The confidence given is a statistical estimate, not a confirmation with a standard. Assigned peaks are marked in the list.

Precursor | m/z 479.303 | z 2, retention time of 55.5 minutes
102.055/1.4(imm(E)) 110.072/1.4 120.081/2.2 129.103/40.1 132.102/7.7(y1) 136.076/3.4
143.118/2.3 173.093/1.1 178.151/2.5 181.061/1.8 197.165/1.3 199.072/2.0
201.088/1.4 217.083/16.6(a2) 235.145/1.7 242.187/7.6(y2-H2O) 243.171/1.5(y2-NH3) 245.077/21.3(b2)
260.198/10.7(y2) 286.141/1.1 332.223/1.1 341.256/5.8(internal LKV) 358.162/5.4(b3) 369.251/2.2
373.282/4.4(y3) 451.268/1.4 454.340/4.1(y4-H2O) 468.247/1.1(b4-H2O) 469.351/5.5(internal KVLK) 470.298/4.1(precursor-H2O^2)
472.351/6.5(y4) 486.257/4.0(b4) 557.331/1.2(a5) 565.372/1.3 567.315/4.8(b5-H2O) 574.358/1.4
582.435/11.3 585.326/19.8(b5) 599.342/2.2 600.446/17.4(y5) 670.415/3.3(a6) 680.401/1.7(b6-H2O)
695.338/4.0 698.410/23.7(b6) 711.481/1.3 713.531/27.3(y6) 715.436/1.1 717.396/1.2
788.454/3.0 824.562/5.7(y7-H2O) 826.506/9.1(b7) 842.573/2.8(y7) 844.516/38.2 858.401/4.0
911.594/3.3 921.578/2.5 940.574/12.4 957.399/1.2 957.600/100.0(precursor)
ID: DELKVLKI
ID confidence: 99%
PTMs: none
Elemental formula: C44H80N10O13
Theoretical neutral mass: 956.5906 Da
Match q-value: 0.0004
Protein match: Transcription initiation factor TFIID subunit 2 (TAF2, Q6P1X5)
Residues: 139-146
Observed mass: 956.591 Da

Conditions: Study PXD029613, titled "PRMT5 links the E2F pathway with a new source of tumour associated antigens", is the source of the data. The biological material was derived from Homo sapiens. Sample details: strain: HCT116; material: colon cancer cells. The peptides were measured without protease digestion. The mass spectrometer was Orbitrap Fusion Lumos.